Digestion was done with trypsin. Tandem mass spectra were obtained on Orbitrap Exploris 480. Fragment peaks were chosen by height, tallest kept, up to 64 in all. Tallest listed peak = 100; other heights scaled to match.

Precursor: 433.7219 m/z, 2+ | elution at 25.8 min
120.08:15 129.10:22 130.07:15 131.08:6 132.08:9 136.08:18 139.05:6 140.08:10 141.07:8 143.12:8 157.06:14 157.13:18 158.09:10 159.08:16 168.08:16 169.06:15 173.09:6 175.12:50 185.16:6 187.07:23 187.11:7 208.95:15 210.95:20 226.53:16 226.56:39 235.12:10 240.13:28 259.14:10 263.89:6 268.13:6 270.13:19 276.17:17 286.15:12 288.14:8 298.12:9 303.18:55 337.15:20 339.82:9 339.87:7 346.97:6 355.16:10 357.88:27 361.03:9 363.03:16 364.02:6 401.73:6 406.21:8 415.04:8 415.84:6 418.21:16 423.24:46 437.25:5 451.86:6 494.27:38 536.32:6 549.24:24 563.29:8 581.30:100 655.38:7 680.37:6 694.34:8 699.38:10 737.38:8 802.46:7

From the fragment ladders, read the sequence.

From precursor m/z 433.7219 and charge 2+, the neutral mass comes to 865.429 Da.

y series | from C-terminus | start H2O + H+ (19.018):
y1 175.12: +156.10 = R
y2 276.17: +101.05 = T
y3 423.24: +147.07 = F
y4 494.27: +71.03 = A
y5 581.30: +87.03 = S
y6 680.37: +99.07 = V
y7 737.38: +57.01 = G
Step from the last y ion to MH+: 129.06 = E

The peptide matched here is EGVSAFTR; its mass is calculated as 865.429 Da.

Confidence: 99%
Assignments: {"175.12": "y1", "276.17": "y2", "423.24": "y3", "494.27": "y4", "581.30": "y5", "680.37": "y6", "737.38": "y7", "187.07": "b2", "158.09": "y1-NH3", "259.14": "y2-NH3", "406.21": "y3-NH3", "563.29": "y5-H2O", "169.06": "b2-H2O", "268.13": "b3-H2O", "355.16": "b4-H2O", "159.08": "a2", "120.08": "imm(F)"}